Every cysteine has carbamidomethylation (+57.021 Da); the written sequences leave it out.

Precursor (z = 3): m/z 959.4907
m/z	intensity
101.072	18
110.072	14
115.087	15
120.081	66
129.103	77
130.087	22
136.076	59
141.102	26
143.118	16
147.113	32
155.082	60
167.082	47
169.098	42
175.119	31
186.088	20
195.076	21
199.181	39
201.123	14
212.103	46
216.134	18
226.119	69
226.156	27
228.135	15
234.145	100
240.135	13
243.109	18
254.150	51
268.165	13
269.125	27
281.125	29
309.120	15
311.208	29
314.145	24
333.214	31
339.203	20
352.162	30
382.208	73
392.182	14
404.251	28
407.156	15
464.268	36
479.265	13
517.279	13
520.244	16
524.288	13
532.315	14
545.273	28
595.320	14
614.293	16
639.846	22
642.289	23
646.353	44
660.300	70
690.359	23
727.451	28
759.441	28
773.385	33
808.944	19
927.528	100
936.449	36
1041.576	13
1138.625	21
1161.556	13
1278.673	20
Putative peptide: LLPGVQYDIYPAGIAS(+79.97)PNPALNQAVSK [90%]
Calculated monoisotopic mass: 2875.4521 Da; Error: -0.6 ppm; Matched intensity: 59%; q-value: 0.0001; Source protein: MIF4G domain-containing protein (NCU07868, U9WGE0); Position in protein: 906-932; Species: Neurospora crassa; Observed mass: 2875.450 Da; Stretches of unproven order: L1-S16, P19-A20
Labelled peaks: immonium Q at 101.072, y1-H2O at 129.103, y1-NH3 at 130.087, immonium Y at 136.076, y1 at 147.113, a2 at 199.181, y2-H2O at 216.134, internal PAG at 226.119, y2 at 234.145, internal PGV at 254.150, internal LPG at 268.165, internal NQA at 314.145, y3 at 333.214, internal PAGI at 339.203, internal PGVQ at 382.208, internal YDI at 392.182, y4 at 404.251, internal QYD at 407.156, y9^2+ at 464.268, internal QYDI at 520.244, internal PALNQ at 524.288, y5 at 532.315, internal PGVQY at 545.273, internal PALNQA at 595.320, y13-H3PO4^2+ at 639.846, y6 at 646.353, internal PGVQYD at 660.300, y7 at 759.441, y17-H3PO4^2+ at 808.944, y9 at 927.528, y10 at 1041.576, y11 at 1138.625, y13-H3PO4 at 1278.673

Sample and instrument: Sample from Neurospora crassa. Sample details: strain: FGSC 2489; genotype: wild type; medium: Vogel's salts, pre-grown on 2% sucrose; treatment: D-xylose; dose: 2 mM; time: 2 minute; extract: IMAC phosphopeptide enrichment. Enzyme used for proteolysis: trypsin. The peptides were measured on Q Exactive.